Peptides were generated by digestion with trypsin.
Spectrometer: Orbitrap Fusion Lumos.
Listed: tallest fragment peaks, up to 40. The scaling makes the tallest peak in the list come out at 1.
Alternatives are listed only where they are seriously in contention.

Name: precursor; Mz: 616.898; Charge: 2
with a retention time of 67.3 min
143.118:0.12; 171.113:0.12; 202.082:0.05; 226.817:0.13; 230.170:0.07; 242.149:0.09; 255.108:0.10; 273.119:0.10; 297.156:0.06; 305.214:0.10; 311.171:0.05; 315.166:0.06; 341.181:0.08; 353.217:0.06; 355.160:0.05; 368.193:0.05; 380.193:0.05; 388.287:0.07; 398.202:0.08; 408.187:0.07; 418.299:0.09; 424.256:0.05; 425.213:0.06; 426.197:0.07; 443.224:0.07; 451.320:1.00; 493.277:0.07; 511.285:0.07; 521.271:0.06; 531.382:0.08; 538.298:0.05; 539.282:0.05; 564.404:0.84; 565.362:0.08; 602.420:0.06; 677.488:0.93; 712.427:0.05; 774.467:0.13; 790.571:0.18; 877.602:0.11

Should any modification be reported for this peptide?
Yes, it has a TMTpro tag on K9.

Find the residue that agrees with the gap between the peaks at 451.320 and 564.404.
The observed gap, 113.084, agrees with the residue mass of leucine or isoleucine (L/I), 113.084.

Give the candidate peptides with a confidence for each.
GIANSILIK[TMTpro]
Probability: 99%

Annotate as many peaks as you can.
ion	m/z
a2	143.118
b2	171.113
internal-NS	202.082
b3	242.149
internal-ANS-18	255.108
internal-ANS	273.119
internal-NSI-18	297.156
whole tag	305.214
internal-NSI	315.166
b5-18	425.213
b5-17	426.197
b5	443.224
y1	451.320
b6-18	538.298
b6-17	539.282
y2	564.404
y3	677.488
y4	790.571
y5	877.602

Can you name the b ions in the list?
b2, b3 and b5.

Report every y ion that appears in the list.
y1, y2, y3, y4 and y5.